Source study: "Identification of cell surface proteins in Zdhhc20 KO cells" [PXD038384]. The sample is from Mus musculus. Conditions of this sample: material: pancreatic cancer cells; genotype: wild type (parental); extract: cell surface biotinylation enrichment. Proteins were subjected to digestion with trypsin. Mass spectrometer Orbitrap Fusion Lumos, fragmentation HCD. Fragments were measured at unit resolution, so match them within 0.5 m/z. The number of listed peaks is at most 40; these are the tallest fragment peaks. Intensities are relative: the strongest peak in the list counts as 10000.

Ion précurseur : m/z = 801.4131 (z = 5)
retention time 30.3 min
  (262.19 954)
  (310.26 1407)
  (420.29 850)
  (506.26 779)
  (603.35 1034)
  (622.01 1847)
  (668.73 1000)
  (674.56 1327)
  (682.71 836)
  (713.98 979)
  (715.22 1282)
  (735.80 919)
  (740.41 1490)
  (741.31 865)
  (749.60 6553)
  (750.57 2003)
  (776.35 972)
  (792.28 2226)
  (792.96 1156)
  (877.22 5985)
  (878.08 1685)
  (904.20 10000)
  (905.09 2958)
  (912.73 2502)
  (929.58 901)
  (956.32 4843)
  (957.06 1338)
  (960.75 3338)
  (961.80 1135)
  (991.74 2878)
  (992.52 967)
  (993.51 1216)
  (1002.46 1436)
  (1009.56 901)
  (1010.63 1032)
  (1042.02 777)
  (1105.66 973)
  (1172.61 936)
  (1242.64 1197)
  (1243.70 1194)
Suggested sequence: TARPNNPQLLHPSAPPDLTASAGIYRGPVYALQDSADK with an M+1 precursor, 0.55; TARPNNPQLLHPSAPPDLTASAGIYRGPVYALQ(deam)DSADK, 0.05; anything else, 0.40
Observed mass: 4002.029 Da (M+1 peak)
Interpreted peaks for the leading candidate: 262.19 = y2+, 420.29 = y4+, 622.01 = b11++, 674.56 = b19+++, 713.98 = b13++, 749.60 = b14++, 776.35 = y7+, 877.22 = y16++, 904.20 = b17++, 912.73 = y17++, 956.32 = y18++, 960.75 = b18++, 991.74 = y19++, 993.51 = y9-NH3+, 1010.63 = y9+, 1105.66 = b10+, 1242.64 = b11+